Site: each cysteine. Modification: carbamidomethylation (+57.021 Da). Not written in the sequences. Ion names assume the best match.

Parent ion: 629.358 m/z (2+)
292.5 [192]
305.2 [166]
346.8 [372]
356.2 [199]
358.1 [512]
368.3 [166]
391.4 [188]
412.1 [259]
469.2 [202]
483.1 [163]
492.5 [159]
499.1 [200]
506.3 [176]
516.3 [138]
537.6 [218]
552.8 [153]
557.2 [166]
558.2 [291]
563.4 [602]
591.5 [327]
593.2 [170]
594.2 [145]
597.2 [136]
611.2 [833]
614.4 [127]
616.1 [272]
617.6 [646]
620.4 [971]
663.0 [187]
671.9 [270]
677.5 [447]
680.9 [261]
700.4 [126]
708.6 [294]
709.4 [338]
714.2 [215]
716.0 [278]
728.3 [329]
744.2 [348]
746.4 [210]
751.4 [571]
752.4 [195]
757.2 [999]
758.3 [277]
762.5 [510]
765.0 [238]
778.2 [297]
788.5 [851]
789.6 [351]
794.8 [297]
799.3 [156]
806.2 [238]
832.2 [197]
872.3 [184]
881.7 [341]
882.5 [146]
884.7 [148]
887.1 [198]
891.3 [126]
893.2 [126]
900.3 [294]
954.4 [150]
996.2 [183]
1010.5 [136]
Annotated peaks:
  358.1 y3 +NPK
  558.2 y5 +TV
  728.3 y7 +VA
  954.4 y9 +II
  700.4 b7
  900.3 b9 +TV
  620.4 parent-18^2
ID: SDTIIVATVNPK - medium, 80%
Neutral mass: 1256.701 Da

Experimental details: The analysed material came from Trichococcus patagoniensis. Conditions of this sample: strain: DSM 18806T; material: cells; treatment: growth at 30 °C; extract: French press lysate, in-gel tryptic digest; fraction: gel slice c. Protein cleavage by trypsin. Precursors were fragmented using CID; instrument: LTQ Orbitrap. Fragment m/z values are accurate only to about 0.5.